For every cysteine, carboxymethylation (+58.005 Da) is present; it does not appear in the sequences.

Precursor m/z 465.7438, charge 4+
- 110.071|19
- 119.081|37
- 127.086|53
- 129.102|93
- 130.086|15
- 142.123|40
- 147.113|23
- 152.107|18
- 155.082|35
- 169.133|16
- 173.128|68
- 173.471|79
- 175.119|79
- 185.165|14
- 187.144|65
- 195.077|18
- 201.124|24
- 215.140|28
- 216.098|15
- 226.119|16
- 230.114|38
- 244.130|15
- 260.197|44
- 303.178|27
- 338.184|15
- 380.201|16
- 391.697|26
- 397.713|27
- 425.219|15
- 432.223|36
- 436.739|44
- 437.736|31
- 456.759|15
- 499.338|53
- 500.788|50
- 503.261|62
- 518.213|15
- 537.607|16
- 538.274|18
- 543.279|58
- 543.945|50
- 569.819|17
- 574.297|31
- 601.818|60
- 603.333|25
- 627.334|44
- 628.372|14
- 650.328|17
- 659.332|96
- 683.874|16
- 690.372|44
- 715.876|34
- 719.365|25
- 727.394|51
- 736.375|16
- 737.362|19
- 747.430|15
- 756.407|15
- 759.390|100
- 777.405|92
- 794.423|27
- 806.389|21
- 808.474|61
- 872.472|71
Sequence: LTQSLDSDKPM[+15.9949]EPVKR
Probability correct: 99%
Theoretical neutral mass: 1858.9459 Da; Matched intensity: 41%; Bond coverage: 10 of 15; From protein: Ras-associated and pleckstrin homology domains-containing protein 1 (RAPH1, Q70E73); Species: Homo sapiens; Order not fixed by the main ion series: L1-T2, S7-D8, M11-E12, P13-K15
Interpreted peaks:
759.39  y13^2+
659.33  y11^2+
175.12  y1
872.47  y7
187.14  a2
808.47  y7-CH4SO
601.82  y10^2+
543.28  b10^2+
499.34  y4
727.39  y13-CH4SO^2+
500.79  y8^2+
436.74  y7^2+
627.33  y11-CH4SO^2+
715.88  y12^2+
215.14  b2
650.33  y11-H2O^2+
569.82  y10-CH4SO^2+
683.87  y12-CH4SO^2+
380.20  y13^4+

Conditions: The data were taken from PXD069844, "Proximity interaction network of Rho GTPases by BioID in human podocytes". Sample from Homo sapiens. Doxycycline-induced BirA-Rho GTPase, 50 uM biotin 16 h, RIPA lysis, streptavidin pulldown, gel stacking band, trypsin digestion, nanoLC 3 h gradient, Orbitrap Fusion HCD, Mascot search. Recorded for this sample: material: immortalized podocytes, streptavidin pulldown; treatment: BioID bait Rac1; genotype: nucleotide-free mutant. Proteins were subjected to digestion with trypsin. Spectra were acquired on Orbitrap Fusion.